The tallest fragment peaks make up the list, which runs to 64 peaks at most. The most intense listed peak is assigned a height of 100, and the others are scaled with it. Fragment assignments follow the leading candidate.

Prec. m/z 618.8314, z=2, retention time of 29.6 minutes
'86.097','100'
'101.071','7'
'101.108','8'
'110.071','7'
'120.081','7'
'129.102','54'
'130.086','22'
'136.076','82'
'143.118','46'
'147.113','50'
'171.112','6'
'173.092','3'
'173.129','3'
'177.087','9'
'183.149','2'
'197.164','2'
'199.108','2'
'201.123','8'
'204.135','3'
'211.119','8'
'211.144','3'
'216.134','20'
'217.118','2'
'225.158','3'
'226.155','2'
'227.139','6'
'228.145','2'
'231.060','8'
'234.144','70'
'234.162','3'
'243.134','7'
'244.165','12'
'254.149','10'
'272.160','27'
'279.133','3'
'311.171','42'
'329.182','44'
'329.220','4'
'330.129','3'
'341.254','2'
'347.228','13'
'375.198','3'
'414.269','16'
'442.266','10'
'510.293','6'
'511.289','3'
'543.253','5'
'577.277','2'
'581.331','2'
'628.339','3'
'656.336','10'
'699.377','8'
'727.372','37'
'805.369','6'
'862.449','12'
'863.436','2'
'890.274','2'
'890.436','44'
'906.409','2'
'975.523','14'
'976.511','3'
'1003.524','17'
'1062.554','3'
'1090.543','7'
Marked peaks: 147.11 is y1; 234.14 is y2; 347.23 is y3; 510.29 is y4; 581.33 is y5; 228.15 is b2; 543.25 is b5; 656.34 is b6; 727.37 is b7; 890.44 is b8; 1003.52 is b9; 1090.54 is b10; 129.10 is y1-H2O; 130.09 is y1-NH3; 216.13 is y2-H2O; 217.12 is y2-NH3; 329.22 is y3-H2O; 211.12 is b2-NH3; 628.34 is a6; 699.38 is a7; 975.52 is a9; 1062.55 is a10; 173.13 is int LS-CO; 201.12 is int LS; 86.10 is immonium L/I; 101.11 is immonium K; 136.08 is immonium Y
Peptide: ARDEAIAYLSK
Estimated probability: 99%
Molecular formula: C54H89N15O18 | Mass error: -2.2 ppm | Backbone bonds with an ion: 7 of 10 | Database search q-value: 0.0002 | Species: Escherichia coli | Observed mass: 1235.648 Da

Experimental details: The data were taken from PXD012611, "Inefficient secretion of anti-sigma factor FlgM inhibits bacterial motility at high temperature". Species: Escherichia coli. Experimental condition: run type: fraction series; material: cells; pool: peptides of all growth temperatures (37°C and 42°C); extract: high pH reversed-phase peptide fraction. Digestion: trypsin. Mass spectrometer: Q Exactive.